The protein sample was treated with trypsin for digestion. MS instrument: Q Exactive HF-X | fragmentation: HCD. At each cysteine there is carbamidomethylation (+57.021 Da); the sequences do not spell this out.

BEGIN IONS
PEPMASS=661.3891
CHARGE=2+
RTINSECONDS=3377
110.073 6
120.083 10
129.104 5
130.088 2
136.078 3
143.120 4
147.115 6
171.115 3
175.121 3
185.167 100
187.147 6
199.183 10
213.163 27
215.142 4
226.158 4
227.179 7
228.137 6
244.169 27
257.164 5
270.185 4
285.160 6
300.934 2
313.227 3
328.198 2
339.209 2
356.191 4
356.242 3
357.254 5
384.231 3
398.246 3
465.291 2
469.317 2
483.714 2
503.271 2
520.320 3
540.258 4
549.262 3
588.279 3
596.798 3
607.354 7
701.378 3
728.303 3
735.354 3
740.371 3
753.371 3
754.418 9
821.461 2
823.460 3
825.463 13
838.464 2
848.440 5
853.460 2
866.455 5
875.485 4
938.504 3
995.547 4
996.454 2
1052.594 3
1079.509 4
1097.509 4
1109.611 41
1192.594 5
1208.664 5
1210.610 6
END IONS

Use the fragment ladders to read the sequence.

With m/z 661.3891 and charge 2+, the precursor has a neutral mass of 1320.764 Da.

The y series is read from the C-terminus and starts from water plus a proton (19.018):
y1 147.115: +128.097 = K
y2 244.169: +97.054 = P
y3 357.254: +113.085 = L/I
y4 520.320: +163.066 = Y
y5 607.354: +87.034 = S
y6 754.418: +147.064 = F
y7 825.463: +71.045 = A
y? 1052.594: +227.131 = a mass that would fit A + R, or L/I + N, or Q + V
y? 1109.611: +57.017 = G
Last y -> MH+ (whole peptide): 212.16 = a mass that would fit L/I + V

Beginning at a proton (1.007), read the b ions from the N-terminus:
b2 213.163: +212.156 = a mass that would fit L/I + V
b3 270.185: +57.022 = G
b? 384.231: +114.046 = possibly N, or G + G

Joining the ladders at b 384.231 and y 825.463: 113.08 = L/I

So far the sequence reads <gap 212.156>G<gap 114.046>LAFSYLPK, with masses in place of the unread parts. Any L could be I.

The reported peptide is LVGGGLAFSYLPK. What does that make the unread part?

212.156: LV, 212.152 by calculation
114.046: GG, 114.043 by calculation
The peptide's calculated mass is 1320.744 Da.

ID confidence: 0.99
Fragment ions:
185.167,a2
1109.611,y11
244.169,y2
213.163,b2
825.463,y7
120.083,imm(F)
754.418,y6
607.354,y5
285.160,GGGL internal
228.137,GGL internal
147.115,y1
357.254,y3
129.104,y1-H2O
270.185,b3
226.158,y2-H2O
143.120,GL-CO internal
136.078,imm(Y)
1052.594,y10
520.320,y4
171.115,GL internal
384.231,b5
130.088,y1-NH3